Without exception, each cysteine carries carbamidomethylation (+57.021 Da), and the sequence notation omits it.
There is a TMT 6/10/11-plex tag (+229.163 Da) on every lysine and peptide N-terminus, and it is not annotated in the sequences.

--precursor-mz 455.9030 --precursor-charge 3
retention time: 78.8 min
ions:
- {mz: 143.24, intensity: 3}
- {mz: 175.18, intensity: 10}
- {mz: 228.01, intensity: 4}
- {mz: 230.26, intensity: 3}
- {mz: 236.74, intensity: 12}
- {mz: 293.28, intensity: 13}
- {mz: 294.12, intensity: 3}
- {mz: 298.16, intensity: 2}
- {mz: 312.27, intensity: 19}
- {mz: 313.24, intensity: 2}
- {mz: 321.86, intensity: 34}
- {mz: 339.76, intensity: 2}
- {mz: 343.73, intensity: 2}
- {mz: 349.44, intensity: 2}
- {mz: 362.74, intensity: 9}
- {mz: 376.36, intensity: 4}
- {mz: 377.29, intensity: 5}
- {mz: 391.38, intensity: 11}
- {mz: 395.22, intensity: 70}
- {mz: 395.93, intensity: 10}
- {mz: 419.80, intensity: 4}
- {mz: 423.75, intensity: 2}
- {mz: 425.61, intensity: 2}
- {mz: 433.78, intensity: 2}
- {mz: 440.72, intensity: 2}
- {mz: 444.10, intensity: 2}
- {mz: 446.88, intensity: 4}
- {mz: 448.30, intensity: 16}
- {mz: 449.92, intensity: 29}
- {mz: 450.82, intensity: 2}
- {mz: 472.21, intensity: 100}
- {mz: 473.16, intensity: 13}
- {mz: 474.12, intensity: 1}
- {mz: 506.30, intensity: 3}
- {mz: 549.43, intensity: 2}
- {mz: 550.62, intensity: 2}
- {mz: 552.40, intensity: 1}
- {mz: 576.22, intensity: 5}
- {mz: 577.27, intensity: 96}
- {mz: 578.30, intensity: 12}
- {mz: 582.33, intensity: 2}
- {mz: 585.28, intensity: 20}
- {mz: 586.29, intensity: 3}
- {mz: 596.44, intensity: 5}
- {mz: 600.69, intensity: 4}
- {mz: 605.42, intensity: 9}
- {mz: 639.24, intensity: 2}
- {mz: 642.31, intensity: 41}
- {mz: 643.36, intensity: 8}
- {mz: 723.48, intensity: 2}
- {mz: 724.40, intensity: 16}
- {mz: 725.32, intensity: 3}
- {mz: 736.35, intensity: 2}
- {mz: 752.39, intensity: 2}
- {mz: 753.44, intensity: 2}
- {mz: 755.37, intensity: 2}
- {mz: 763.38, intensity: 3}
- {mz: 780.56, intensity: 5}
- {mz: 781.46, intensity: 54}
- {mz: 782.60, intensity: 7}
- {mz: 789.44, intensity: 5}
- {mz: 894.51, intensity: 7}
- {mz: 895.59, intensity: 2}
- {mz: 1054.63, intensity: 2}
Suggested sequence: FAEFGICHR - 0.99
PTMs: only the fixed ones
Calculated monoisotopic mass: 1364.6862 Da
Mass error: +0.7 ppm
Matched intensity: 86%
Backbone bonds with an ion: 8 of 8
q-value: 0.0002
Protein: threonine--tRNA ligase (PAPYR_30, A0ABQ8UUP6)
Protein positions: 361-369
Taxon: Paratrimastix pyriformis
Precursor neutral mass: 1364.687 Da
Assigned peaks: y1 175.18; y2 312.27; y3 472.21; y3(2+) 236.74; y4 585.28; y4(2+) 293.28; y5 642.31; y5(2+) 321.86; y6 789.44; y6(2+) 395.22; b1 377.29; b2 448.30; b3 577.27; b4 724.40; b4(2+) 362.74; b5 781.46; b5(2+) 391.38; b6 894.51; b7 1054.63; b8(2+) 596.44; b5-H2O 763.38; a3 549.43; parent-H2O(3+) 449.92; y3 iso1 473.16; b3 iso1 578.30; y4 iso1 586.29; y5 iso1 643.36; b4 iso1 725.32; b5 iso1 782.60; b6 iso1 895.59

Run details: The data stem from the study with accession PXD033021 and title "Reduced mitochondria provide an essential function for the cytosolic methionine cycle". The biological source of the sample is Paratrimastix pyriformis. Sample conditions: material: cells; tmt channels: differential centrifugation subcellular fractions (LOPIT). Protein cleavage by trypsin. Data were collected with CID fragmentation on Orbitrap Fusion. Fragments were measured at unit resolution, so match them within 0.5 m/z.